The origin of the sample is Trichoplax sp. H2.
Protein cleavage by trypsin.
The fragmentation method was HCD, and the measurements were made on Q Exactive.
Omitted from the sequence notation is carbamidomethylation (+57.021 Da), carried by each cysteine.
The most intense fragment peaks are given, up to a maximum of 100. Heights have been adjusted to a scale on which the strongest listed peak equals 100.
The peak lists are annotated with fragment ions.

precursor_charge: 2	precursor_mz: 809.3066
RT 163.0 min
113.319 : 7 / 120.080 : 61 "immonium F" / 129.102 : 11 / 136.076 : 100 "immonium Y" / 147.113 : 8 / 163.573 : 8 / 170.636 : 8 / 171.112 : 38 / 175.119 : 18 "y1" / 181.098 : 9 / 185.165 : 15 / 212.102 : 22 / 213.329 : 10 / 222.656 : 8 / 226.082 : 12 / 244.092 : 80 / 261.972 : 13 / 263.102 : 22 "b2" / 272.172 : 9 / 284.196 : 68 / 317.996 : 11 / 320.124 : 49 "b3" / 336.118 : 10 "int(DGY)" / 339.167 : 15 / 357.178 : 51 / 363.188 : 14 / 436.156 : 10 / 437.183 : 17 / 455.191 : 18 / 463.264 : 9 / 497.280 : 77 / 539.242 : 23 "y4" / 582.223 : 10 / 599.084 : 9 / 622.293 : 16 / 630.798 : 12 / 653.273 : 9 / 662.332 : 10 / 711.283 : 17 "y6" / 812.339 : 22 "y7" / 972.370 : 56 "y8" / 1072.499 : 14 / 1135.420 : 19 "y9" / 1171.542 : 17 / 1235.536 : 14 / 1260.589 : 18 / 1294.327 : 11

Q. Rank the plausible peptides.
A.
  FDGYYCTGDGCFR, probability 99%

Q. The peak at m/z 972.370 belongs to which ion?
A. m/z: 972.370 | Ion: y8 | Description: the last 8 residues (CTGDGCFR), charge 1+

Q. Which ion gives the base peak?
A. The identity of the m/z 136.076 peak is immonium Y: the immonium ion of tyrosine.

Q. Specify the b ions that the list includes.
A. b2 and b3.